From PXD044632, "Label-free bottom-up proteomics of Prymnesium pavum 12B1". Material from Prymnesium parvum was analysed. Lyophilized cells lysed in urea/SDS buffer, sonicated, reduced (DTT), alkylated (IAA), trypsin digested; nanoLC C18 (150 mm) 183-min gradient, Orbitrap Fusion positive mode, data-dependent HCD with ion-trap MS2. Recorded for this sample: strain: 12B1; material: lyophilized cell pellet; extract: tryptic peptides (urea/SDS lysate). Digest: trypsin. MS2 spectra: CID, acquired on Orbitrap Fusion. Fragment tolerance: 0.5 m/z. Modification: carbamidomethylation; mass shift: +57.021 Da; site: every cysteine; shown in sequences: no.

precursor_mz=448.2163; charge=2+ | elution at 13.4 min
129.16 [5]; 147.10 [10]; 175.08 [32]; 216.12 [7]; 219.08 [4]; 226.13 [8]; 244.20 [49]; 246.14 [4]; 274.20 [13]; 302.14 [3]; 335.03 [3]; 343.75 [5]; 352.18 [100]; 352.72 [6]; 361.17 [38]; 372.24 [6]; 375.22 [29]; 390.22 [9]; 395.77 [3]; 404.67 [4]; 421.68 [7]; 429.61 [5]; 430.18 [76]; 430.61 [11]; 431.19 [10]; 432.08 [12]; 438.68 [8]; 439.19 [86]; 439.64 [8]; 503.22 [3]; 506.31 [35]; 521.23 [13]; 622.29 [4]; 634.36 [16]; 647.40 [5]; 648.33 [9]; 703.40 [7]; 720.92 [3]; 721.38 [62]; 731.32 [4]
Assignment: SSSVLCSR [uncertain, 55%] / SSSVCLSR [outside chance, 20%] / SSAFAQER [outside chance, 5%] / another sequence or form [outside chance, 20%]
Precursor neutral mass: 894.418 Da
Explained peaks for the first candidate: [(634.36, "y5"), (721.38, "y6 +S"), (404.67, "y7++ +S"), (361.17, "b4"), (147.10, "a2"), (175.08, "y1 or b2"), (439.19, "precursor-H2O++")]